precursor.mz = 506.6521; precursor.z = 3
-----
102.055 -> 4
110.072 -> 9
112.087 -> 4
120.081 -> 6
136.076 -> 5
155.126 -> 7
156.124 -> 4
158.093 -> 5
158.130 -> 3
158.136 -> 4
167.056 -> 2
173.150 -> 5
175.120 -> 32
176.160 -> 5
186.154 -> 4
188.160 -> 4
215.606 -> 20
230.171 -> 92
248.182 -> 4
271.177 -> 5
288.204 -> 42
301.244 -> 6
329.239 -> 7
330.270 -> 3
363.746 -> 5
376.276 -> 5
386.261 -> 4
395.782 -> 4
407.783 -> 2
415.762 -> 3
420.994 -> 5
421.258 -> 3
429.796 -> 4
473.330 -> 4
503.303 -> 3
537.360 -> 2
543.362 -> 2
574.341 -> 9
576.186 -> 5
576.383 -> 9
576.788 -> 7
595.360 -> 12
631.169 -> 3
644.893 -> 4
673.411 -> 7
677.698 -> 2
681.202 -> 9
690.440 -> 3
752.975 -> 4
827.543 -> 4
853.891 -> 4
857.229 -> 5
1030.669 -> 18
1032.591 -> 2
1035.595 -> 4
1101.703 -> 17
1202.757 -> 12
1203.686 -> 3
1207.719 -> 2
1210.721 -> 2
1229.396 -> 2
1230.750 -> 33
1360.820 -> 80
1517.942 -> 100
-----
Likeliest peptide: [+229.1629]-VSSAVK[+229.1629]AELR [0.99]
Elemental formula: C61[13C]8H122N16[15N]2O19
Calculated monoisotopic mass: 1516.9343 Da
Precursor mass error: +0.1 ppm
Backbone bonds with an ion: 8 of 9
Taxon: Homo sapiens
Assigned peaks: y1 = 175.120, y2 = 288.204, y9 2+ = 595.360, b1 = 329.239, b3 = 503.303, b4 = 574.341, b5 = 673.411, b6 = 1030.669, b7 = 1101.703, b8 = 1230.750, y1-NH3 = 158.093, y2-NH3 = 271.177, a1 = 301.244, a8 = 1202.757, precursor = 1517.942, immonium E = 102.055, immonium R-NH3 = 112.087, intact tag = 230.171

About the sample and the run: Organism: Homo sapiens. Experimental condition: strain: iPSC line with NKX2-1 GFP and SFTPC tdTomato reporters; material: iPSC-derived alveolar epithelial type 2 cells; genotype: doxycycline-inducible KRAS G12D in AAVS1; extract: whole proteome; tmt mix: doxycycline vs vehicle. For digestion, trypsin was used. Tandem mass spectra were obtained on Q Exactive HF-X. Peaks come from MaxQuant's processed lists, in which most multiply charged fragments are given as 1+.